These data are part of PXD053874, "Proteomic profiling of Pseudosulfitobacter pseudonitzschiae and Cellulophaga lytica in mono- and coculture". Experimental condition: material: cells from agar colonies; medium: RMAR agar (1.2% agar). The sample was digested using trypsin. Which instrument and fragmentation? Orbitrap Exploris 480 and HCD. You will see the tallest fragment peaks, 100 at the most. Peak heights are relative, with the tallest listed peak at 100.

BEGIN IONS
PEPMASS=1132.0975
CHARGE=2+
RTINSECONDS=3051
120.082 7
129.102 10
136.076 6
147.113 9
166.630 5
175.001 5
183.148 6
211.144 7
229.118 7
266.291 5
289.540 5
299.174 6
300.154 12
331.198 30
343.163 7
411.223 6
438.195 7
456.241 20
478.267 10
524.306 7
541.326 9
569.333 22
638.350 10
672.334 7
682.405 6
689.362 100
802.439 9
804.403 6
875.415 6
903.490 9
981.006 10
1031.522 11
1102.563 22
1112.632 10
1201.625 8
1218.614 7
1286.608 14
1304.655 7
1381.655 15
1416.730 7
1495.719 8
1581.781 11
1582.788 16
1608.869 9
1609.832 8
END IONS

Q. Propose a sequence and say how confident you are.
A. IADVGLISLSEDFTIPNFPSK
Match probability: 99%

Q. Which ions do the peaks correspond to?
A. 120.082 -> imm(F); 129.102 -> y(1)-H2O; 147.113 -> y(1); 183.148 -> internal-IP-CO; 211.144 -> internal-IP; 300.154 -> b(3); 331.198 -> y(3); 343.163 -> internal-ADVG; 456.241 -> b(5); 478.267 -> y(4); 569.333 -> b(6); 672.334 -> y(6)-NH3; 682.405 -> b(7); 689.362 -> y(6); 802.439 -> y(7); 903.490 -> y(8); 1031.522 -> y(19)-NH3^2; 1381.655 -> y(12); 1581.781 -> y(14); 1582.788 -> y(14)+i